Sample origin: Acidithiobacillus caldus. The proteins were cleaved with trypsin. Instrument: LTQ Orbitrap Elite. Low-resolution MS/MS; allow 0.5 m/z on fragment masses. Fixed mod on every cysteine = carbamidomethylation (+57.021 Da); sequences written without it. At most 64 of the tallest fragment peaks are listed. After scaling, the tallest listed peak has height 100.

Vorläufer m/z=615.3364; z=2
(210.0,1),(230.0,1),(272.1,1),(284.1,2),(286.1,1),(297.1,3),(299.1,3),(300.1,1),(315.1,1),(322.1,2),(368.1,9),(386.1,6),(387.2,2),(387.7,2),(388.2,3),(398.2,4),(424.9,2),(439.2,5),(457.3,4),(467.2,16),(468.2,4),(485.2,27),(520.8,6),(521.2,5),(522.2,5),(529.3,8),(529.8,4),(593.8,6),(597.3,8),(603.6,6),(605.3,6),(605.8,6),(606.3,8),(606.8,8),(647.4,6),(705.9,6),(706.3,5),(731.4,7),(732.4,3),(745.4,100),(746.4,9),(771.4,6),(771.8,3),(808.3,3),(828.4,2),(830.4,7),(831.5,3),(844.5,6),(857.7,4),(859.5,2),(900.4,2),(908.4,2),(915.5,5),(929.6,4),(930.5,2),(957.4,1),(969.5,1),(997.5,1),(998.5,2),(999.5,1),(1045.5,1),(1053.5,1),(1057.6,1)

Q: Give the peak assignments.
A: 322.1 -> y2, 745.4 -> y6, 844.5 -> y7, 915.5 -> y8, 315.1 -> b3, 386.1 -> b4, 485.2 -> b5, 908.4 -> b9, 297.1 -> b3-H2O, 368.1 -> b4-H2O, 467.2 -> b5-H2O, 457.3 -> a5, 606.3 -> precursor-H2O²⁺, 387.2 -> b4 iso1, 746.4 -> y6 iso1

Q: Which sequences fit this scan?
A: EGQAVPQVVFR
Chance of being right: 0.99

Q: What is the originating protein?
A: Glutathione peroxidase (BAE30_08340, A0A1E7YVQ0), residues 7 to 17; number of other genes with the same peptide: 1.

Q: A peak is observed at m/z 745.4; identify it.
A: m/z 745.4 is assigned as y6, that is, the last 6 residues (PQVVFR), charge 1+.